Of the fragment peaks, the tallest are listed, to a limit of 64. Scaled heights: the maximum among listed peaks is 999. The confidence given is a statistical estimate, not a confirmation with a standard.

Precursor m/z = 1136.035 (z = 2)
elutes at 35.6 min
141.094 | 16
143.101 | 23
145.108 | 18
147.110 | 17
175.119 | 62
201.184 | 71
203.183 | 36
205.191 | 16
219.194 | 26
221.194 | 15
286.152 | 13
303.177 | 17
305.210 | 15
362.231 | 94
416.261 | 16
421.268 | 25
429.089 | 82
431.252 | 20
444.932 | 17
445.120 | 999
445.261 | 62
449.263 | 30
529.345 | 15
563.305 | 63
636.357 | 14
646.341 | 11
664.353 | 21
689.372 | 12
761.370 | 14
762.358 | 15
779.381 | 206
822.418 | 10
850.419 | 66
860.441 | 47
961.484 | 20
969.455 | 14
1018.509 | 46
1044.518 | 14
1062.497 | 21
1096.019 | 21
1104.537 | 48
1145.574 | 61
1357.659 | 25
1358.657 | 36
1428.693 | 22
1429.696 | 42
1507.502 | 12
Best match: (itraq8)-GSNTDAPDTM(ox)TGNC(cam)LLQR (prob. 99%)
Mods: an iTRAQ 8-plex tag on the N-terminus, oxidation on M10 and carbamidomethylation on C14
Elemental formula: C83[13C]7H151N28[15N]O35S2
Matched intensity: 38%
Protein: Ankyrin repeat and FYVE domain containing 1 (Ankfy1, A0A8I5Y6Q8)
Position in protein: 457-474
Neutral mass: 2270.055 Da
Identified fragments: [(175.119, "y1"), (286.152, "y2-17"), (303.177, "y2"), (305.210, "cleaved tag"), (362.231, "b1"), (416.261, "y3"), (421.268, "a2"), (431.252, "b2-18"), (449.263, "b2"), (529.345, "y4"), (563.305, "b3"), (636.357, "a4"), (646.341, "b4-18"), (664.353, "b4"), (689.372, "y5"), (761.370, "b5-18"), (762.358, "b5-17"), (779.381, "b5"), (822.418, "a6"), (850.419, "b6"), (860.441, "y7"), (961.484, "y8"), (1044.518, "y9-64"), (1062.497, "b8"), (1145.574, "y10-64"), (1357.659, "y12-64"), (1358.657, "y12-64 isotope"), (1428.693, "y13-64")]

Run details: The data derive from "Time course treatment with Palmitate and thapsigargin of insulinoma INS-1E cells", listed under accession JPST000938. The sample material stems from Rattus rattus. Experimental condition: material: INS-1E insulinoma cells; strain: INS-1E. Proteins were subjected to digestion with trypsin. Acquisition details: instrument LTQ Orbitrap Velos, fragmentation HCD.